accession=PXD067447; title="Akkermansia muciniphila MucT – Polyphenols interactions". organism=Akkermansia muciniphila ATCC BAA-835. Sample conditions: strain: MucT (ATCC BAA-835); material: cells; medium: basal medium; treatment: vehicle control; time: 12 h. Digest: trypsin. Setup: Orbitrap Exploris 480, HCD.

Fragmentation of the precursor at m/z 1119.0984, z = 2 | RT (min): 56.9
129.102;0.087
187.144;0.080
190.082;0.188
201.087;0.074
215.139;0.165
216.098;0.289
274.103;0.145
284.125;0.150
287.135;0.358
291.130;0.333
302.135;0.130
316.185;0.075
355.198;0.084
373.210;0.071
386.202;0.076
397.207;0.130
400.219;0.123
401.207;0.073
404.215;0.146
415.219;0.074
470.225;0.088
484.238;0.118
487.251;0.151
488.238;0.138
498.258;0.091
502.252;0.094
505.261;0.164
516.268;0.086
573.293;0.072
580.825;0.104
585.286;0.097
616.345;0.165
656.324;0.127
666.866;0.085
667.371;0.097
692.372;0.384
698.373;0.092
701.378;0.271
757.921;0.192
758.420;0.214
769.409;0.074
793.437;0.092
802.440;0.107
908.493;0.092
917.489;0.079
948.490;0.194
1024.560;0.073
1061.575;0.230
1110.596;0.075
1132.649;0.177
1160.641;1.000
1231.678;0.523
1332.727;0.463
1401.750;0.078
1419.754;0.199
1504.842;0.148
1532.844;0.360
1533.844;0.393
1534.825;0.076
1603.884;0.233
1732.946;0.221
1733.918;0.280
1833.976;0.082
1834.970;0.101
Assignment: TNALSYAARLVATSIAETLTNG
Estimated confidence: 99%
Mods: none; Precursor mass error: +5.5 ppm; Intensity explained: 81%; Backbone bonds with an ion: 16 of 21; Protein match: Lipopolysaccharide-assembly (Amuc_0609, B2UPG9); Protein's organism: Akkermansia muciniphila; Precursor neutral mass: 2236.182 Da
Peaks accounted for: 190.082 = y(2); 291.130 = y(3); 404.215 = y(4); 505.261 = y(5); 216.098 = b(2); 287.135 = b(3); 400.219 = b(4); 487.251 = b(5); 948.490 = b(9); 1061.575 = b(10); 1160.641 = b(11); 580.825 = b(11)(2+); 1231.678 = b(12); 616.345 = b(12)(2+); 1332.727 = b(13); 666.866 = b(13)(2+); 1419.754 = b(14); 1532.844 = b(15); 1603.884 = b(16); 802.440 = b(16)(2+); 1833.976 = b(18); 917.489 = b(18)(2+); 1024.560 = b(20)(2+); 274.103 = y(3)-NH3; 386.202 = y(4)-H2O; 488.238 = y(5)-NH3; 1733.918 = y(17)-NH3; 470.225 = b(5)-NH3; 1401.750 = b(14)-H2O; 701.378 = b(14)-H2O(2+); 757.921 = b(15)-H2O(2+); 793.437 = b(16)-H2O(2+); 1132.649 = a(11); 1504.842 = a(15); 187.144 = internal-TL-CO; 201.087 = internal-AE; 215.139 = internal-TL; 284.125 = internal-AET-H2O; 302.135 = internal-AET; 316.185 = internal-TLT; 373.210 = internal-ATSI; 415.219 = internal-IAET; 667.371 = b(13)(2+)+i; 758.420 = b(15)-H2O(2+)+i; 1533.844 = b(15)+i; 1834.970 = b(18)+i